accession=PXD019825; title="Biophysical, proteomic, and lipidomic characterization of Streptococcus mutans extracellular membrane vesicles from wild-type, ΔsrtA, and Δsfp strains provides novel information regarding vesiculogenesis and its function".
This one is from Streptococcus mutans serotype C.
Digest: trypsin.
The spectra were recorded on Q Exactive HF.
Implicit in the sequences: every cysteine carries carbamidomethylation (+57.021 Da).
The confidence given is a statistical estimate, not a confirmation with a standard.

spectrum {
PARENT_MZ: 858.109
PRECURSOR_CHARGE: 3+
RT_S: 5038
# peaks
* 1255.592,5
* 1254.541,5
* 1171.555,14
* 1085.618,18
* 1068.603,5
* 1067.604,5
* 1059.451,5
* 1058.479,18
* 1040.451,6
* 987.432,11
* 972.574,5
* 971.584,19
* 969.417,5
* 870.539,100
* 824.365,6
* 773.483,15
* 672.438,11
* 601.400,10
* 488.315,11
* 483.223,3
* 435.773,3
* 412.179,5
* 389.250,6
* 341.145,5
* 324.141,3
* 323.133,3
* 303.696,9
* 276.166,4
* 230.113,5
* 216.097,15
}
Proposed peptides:
1. ETQAAWHYALTSQNTPTALVLTR	firm, 99%
Modifications: none
Intensity explained: 90%
Bonds covered: 13 of 22
Source protein: Transketolase (tkt, A0AAX1K0X2)
Organism: Streptococcus mutans
Precursor neutral mass: 2571.305 Da
Order not shown by the fragments: E1-H7, T11-Q13, T22-R23
Fragment matches: 216.10 -> int. SQ, 230.11 -> int. TQ, 276.17 -> y2, 341.15 -> b3-H2O, 389.25 -> y3, 412.18 -> b4-H2O, 435.77 -> y8(2+), 483.22 -> b5-H2O, 488.32 -> y4, 601.40 -> y5, 672.44 -> y6, 773.48 -> y7, 824.37 -> b7, 870.54 -> y8, 969.42 -> b8-H2O, 971.58 -> y9, 987.43 -> b8, 1040.45 -> b9-H2O, 1058.48 -> b9, 1067.60 -> y10-H2O, 1068.60 -> y10-NH3, 1085.62 -> y10, 1171.56 -> b10